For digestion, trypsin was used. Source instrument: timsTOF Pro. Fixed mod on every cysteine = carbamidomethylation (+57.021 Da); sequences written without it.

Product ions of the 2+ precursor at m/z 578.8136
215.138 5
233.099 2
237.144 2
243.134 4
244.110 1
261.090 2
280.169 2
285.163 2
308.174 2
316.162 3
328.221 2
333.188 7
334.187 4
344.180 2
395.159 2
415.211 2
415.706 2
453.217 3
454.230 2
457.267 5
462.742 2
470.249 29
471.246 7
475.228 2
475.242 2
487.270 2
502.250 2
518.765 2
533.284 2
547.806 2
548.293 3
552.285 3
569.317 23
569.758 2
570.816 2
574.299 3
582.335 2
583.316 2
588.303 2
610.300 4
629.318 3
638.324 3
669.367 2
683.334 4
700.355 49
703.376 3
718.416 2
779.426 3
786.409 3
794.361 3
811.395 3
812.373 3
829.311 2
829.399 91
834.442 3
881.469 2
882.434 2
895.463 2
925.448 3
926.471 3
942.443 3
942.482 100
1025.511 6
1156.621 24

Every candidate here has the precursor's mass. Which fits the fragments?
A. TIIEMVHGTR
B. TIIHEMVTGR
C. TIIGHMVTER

Best fit: A
In terms of matched b and y ions, the counts are 13 for A, 6 for B and 5 for C.

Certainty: confident, 99%
Marked peaks: 215.138 is b2; 243.134 is internal IE; 261.090 is internal EM; 285.163 is y5++; 316.162 is y3-NH3; 328.221 is b3; 333.188 is y3; 415.211 is y7++; 453.217 is y4-NH3; 457.267 is b4; 462.742 is y8-H2O++; 470.249 is y4; 552.285 is y5-NH3; 569.317 is y5; 588.303 is b5; 669.367 is b6-H2O; 683.334 is y6-NH3; 700.355 is y6; 811.395 is y7-H2O; 812.373 is y7-NH3; 829.399 is y7; 881.469 is b8; 925.448 is y8-NH3; 942.482 is y8; 1156.621 is p